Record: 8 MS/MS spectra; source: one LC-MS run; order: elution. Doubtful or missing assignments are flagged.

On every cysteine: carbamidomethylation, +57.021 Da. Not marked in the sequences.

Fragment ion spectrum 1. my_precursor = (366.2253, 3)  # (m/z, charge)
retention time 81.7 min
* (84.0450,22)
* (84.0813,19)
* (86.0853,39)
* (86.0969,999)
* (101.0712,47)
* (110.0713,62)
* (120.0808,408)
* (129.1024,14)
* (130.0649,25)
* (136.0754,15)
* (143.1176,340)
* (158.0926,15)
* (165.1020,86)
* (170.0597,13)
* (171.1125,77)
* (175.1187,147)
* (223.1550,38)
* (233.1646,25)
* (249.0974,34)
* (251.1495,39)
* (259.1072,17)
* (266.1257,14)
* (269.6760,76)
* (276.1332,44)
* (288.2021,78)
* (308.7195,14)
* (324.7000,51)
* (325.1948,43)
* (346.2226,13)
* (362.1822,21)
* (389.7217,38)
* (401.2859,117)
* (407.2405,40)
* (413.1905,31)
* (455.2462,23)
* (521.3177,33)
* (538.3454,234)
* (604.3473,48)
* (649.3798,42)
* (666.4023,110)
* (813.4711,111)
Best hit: IGIFQHIIR
Est. probability: 99%
PTMs: none; Intensity explained: 86%; Protein's organism: Homo sapiens
Explained peaks: immonium Q-NH3 84.0450, immonium L/I 86.0969, immonium Q 101.0712, immonium H 110.0713, immonium F 120.0808, a2 143.1176, y1-NH3 158.0926, b2 171.1125, y1 175.1187, internal HI-CO 223.1550, internal HI 251.1495, internal QH 266.1257, y4^2 269.6760, internal FQ 276.1332, y2 288.2021, y5-NH3^2 325.1948, y3 401.2859, y6^2 407.2405, internal FQH 413.1905, y4-NH3 521.3177, y4 538.3454, y5-NH3 649.3798, y5 666.4023, y6 813.4711

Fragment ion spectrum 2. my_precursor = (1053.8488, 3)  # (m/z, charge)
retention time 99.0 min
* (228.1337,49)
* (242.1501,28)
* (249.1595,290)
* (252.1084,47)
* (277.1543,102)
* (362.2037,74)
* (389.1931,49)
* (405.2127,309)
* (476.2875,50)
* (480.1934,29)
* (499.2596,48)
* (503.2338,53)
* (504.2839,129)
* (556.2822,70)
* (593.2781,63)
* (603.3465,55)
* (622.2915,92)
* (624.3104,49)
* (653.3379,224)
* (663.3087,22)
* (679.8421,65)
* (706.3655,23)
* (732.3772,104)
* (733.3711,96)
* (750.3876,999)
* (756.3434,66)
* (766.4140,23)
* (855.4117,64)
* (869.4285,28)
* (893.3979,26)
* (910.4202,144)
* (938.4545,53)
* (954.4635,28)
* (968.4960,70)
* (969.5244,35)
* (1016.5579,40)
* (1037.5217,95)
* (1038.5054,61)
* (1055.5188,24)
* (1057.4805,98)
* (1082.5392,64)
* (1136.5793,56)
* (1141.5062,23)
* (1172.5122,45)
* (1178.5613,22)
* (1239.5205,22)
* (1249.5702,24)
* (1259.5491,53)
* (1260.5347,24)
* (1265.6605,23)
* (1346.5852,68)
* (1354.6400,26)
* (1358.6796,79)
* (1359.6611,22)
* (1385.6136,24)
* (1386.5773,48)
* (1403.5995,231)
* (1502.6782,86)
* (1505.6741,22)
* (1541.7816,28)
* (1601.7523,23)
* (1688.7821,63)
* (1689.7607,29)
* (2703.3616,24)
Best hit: YIQVVYLHNNNISVVGSSDFCPPGHNTK
Est. probability: 99%
PTMs: only the fixed ones; Intensity explained: 77%; Protein's organism: Homo sapiens
Explained peaks: internal QV 228.1337, internal IQ 242.1501, a2 249.1595, internal HN 252.1084, b2 277.1543, y3 362.2037, internal PPGH 389.1931, b3 405.2127, a4 476.2875, internal HNNN 480.1934, y4 499.2596, internal PPGHN 503.2338, b4 504.2839, y5 556.2822, b5 603.3465, y6 653.3379, b11^2 679.8421, y7-H2O 732.3772, y7-NH3 733.3711, y7 750.3876, b6 766.4140, y8-NH3 893.3979, y8 910.4202, b8 1016.5579, y9 1057.4805, y10 1172.5122, y11 1259.5491, y12 1346.5852, b11 1358.6796, y13-NH3 1386.5773, y13 1403.5995, y14 1502.6782, b13-NH3 1541.7816, y15 1601.7523, y16 1688.7821

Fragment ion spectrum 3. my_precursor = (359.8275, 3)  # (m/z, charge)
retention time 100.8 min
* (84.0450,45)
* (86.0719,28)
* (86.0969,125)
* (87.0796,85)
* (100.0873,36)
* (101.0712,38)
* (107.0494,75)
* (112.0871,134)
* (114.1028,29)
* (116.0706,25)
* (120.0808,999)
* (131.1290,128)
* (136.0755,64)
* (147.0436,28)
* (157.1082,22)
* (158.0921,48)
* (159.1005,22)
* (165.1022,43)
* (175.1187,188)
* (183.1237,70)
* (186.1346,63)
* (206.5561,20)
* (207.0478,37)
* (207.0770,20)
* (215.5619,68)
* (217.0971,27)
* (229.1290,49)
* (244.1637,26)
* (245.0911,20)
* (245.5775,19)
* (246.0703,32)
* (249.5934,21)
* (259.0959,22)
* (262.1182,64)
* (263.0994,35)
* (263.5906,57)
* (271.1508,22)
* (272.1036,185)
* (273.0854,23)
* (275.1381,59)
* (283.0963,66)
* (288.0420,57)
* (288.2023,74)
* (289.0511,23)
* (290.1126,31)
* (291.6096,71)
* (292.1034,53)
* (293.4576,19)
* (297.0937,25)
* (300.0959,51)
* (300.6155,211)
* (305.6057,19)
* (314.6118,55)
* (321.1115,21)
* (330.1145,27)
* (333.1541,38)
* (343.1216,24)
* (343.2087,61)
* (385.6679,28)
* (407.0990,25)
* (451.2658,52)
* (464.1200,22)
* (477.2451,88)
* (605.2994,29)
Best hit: EEEEEKER
Est. probability: 70%
Explained peaks: immonium E-H2O 84.0450, immonium R-NH3 112.0871, y1-H2O 157.1082, y1-NH3 158.0921, y1 175.1187, b2 259.0959

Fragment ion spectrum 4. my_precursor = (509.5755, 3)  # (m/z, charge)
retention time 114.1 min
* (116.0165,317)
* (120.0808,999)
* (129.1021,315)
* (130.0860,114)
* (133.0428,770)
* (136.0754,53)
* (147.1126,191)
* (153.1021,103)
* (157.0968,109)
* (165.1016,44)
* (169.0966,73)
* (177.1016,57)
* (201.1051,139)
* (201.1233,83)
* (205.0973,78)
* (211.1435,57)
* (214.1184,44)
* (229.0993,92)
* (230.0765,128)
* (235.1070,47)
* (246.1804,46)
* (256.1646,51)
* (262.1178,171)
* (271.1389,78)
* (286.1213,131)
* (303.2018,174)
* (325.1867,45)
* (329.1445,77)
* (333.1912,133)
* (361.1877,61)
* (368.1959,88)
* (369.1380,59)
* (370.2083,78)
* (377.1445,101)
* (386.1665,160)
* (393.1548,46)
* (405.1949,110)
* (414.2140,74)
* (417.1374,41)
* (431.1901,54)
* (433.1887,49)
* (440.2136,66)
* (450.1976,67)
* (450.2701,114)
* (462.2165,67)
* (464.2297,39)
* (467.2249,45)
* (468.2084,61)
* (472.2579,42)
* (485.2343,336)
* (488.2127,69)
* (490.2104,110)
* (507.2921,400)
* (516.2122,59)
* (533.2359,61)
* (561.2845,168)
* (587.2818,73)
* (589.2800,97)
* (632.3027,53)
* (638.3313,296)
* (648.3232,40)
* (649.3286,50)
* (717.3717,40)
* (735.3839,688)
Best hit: VGVNDFCPMGFGVK
Est. probability: 99%
PTMs: only the fixed ones; Intensity explained: 75%; Protein's organism: Homo sapiens
Explained peaks: immonium F 120.0808, a2 129.1021, y1-NH3 130.0860, immonium C(cam) 133.0428, y1 147.1126, b2 157.0968, internal GF-CO 177.1016, internal PM-CO 201.1051, internal GF 205.0973, internal VN 214.1184, internal PM 229.0993, internal ND 230.0765, y2 246.1804, b3 256.1646, internal GFG 262.1178, internal GVN 271.1389, internal PMG 286.1213, y3 303.2018, internal VND 329.1445, internal GFGV 361.1877, y7^2 368.1959, b4 370.2083, internal NDF 377.1445, internal GVND 386.1665, internal MGFG 393.1548, internal PMGF 433.1887, y4 450.2701, b5-H2O 467.2249, b5-NH3 468.2084, b5 485.2343, internal PMGFG 490.2104, y5 507.2921, internal PMGFGV 589.2800, b6 632.3027, y6 638.3313, y7 735.3839

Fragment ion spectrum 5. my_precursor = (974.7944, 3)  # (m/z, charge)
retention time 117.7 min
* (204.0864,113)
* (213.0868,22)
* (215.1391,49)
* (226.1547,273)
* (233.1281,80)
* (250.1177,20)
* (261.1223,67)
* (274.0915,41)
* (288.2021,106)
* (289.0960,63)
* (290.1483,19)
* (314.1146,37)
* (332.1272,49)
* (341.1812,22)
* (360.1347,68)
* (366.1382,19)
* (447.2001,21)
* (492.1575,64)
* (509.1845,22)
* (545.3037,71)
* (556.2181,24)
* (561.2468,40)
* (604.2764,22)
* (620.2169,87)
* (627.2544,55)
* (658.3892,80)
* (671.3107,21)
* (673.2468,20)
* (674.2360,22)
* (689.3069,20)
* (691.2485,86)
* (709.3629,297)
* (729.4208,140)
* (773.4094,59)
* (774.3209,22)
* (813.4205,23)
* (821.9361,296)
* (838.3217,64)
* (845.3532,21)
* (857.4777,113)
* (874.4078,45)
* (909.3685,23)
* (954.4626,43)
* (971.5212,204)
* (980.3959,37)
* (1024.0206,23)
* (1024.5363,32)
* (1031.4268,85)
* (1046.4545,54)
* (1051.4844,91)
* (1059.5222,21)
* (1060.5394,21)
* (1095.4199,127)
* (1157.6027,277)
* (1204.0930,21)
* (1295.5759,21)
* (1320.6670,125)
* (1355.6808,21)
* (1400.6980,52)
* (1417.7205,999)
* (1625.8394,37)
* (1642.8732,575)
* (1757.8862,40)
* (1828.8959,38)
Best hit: GQPSM[Oxidation]CQAFAADPKPYWNQALQELR
Est. probability: 99%
PTMs: oxidation on M5; Intensity explained: 79%; Protein's organism: Homo sapiens
Explained peaks: internal DP 213.0868, internal PK 226.1547, internal PY-CO 233.1281, internal PY 261.1223, y2 288.2021, internal CQ 289.0960, internal AFA 290.1483, internal PSM[Oxidation]-H2O 314.1146, internal PSM[Oxidation] 332.1272, internal DPK 341.1812, internal CQA 360.1347, internal PYW 447.2001, internal PSM[Oxidation]C 492.1575, y4 545.3037, internal PYWN 561.2468, internal PSM[Oxidation]CQ 620.2169, y5 658.3892, internal PYWNQ 689.3069, internal PSM[Oxidation]CQA 691.2485, y11^2 709.3629, y6 729.4208, y12^2 773.4094, y13-NH3^2 813.4205, y13^2 821.9361, y7 857.4777, y8 971.5212, y17^2 1024.0206, y9 1157.6027, y10 1320.6670, y11-NH3 1400.6980, y11 1417.7205, y13-NH3 1625.8394, y13 1642.8732, y14 1757.8862

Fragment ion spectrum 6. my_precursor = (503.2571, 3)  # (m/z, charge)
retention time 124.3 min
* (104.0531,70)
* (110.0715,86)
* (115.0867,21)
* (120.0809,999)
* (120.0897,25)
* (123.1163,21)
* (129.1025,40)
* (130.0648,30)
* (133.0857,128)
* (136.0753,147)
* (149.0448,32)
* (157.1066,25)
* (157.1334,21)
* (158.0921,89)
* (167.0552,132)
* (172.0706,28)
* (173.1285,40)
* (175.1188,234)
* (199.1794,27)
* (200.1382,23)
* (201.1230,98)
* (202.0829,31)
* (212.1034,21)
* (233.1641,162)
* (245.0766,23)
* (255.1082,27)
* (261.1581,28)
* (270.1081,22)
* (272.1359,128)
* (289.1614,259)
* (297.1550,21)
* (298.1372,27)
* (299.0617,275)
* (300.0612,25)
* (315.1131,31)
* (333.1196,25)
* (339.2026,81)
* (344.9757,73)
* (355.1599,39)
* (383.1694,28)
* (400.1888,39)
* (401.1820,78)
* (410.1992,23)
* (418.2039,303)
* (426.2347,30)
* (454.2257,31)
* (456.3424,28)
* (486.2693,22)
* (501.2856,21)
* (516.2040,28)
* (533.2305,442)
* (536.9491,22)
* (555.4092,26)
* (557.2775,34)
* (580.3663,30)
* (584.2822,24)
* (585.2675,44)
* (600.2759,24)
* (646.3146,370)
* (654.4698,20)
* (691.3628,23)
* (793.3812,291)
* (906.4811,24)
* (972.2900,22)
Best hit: MNSLGVLFLDENR
Est. probability: 99%
PTMs: none; Intensity explained: 68%; Protein's organism: Homo sapiens
Explained peaks: immonium M 104.0531, immonium F 120.0809, y1-H2O 157.1066, y1-NH3 158.0921, internal SL-CO 173.1285, y1 175.1188, internal SL 201.1230, internal NS 202.0829, internal LF-CO 233.1641, internal DE 245.0766, internal LF 261.1581, y2-NH3 272.1359, y2 289.1614, b3-H2O 315.1131, b3 333.1196, y3-H2O 400.1888, y3-NH3 401.1820, y3 418.2039, y4-NH3 516.2040, y4 533.2305, b6-H2O 584.2822, b6-NH3 585.2675, y5 646.3146, y6 793.3812

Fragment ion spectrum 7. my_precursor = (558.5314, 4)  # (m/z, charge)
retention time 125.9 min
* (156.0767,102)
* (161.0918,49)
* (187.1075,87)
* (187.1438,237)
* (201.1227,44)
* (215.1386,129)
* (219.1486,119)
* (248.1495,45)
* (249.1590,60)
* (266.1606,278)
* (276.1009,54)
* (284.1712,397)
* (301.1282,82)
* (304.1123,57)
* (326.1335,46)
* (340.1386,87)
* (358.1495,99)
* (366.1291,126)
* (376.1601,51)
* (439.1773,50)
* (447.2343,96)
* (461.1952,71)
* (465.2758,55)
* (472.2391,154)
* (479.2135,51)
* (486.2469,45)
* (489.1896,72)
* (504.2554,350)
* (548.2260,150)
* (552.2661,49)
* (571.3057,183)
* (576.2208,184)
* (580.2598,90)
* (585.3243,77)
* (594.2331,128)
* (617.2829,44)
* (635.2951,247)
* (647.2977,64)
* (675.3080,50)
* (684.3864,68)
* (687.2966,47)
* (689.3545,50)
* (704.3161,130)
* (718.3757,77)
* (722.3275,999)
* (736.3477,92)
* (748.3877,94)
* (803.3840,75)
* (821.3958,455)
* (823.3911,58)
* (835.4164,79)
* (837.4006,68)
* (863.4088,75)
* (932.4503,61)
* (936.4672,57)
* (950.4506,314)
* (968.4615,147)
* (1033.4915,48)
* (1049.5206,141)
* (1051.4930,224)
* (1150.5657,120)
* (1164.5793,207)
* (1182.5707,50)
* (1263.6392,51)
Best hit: LTSDYLKEVDVFVSMGYHK
Est. probability: 99%
PTMs: none; Intensity explained: 64%; Protein's organism: Homo sapiens
Explained peaks: internal VS 187.1075, a2 187.1438, b2 215.1386, y2-H2O 266.1606, internal SMG 276.1009, y2 284.1712, internal YH 301.1282, internal TSD 304.1123, internal GYH 358.1495, internal SDY 366.1291, y3 447.2343, internal KEVD 472.2391, internal SDYL 479.2135, y4-H2O 486.2469, internal MGYH 489.1896, y4 504.2554, a5 552.2661, b5 580.2598, y5 635.2951, y6-H2O 704.3161, y6 722.3275, y7-H2O 803.3840, y7 821.3958, y8-H2O 950.4506, y8 968.4615, y9-H2O 1049.5206, b10 1164.5793, b11 1263.6392

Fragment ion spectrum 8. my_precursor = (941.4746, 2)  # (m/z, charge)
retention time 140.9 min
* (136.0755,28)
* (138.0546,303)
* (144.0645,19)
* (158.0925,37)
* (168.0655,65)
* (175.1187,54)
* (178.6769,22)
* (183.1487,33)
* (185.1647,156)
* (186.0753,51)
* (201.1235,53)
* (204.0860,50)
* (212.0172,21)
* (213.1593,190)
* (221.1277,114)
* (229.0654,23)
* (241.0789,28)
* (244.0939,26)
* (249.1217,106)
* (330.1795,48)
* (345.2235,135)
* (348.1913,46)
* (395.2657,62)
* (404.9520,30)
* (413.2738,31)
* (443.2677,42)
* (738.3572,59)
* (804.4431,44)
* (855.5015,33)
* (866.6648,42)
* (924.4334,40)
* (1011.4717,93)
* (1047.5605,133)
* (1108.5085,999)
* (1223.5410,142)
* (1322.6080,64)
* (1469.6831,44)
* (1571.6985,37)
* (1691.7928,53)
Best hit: LVVTFVDPSGEFMDAVR
Est. probability: 99%
PTMs: none; Intensity explained: 70%; Protein's organism: Homo sapiens
Explained peaks: y1-NH3 158.0925, y1 175.1187, a2 185.1647, internal VT 201.1235, b2 213.1593, internal TF-CO 221.1277, internal TF 249.1217, internal VTF-H2O 330.1795, y3 345.2235, internal VTF 348.1913, b4-H2O 395.2657, b4 413.2738, y6 738.3572, y8 924.4334, y9 1011.4717, y10 1108.5085, y11 1223.5410, y12 1322.6080, y13 1469.6831

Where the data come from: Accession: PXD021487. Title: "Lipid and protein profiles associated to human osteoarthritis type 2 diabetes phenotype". The sample analysed here came from Homo sapiens. The sample: material: cartilage tissue; clinical group: osteoarthritis; extract: tryptic peptide digest. Enzyme: trypsin. Instrument used: Q Exactive. Fragmentation used: HCD.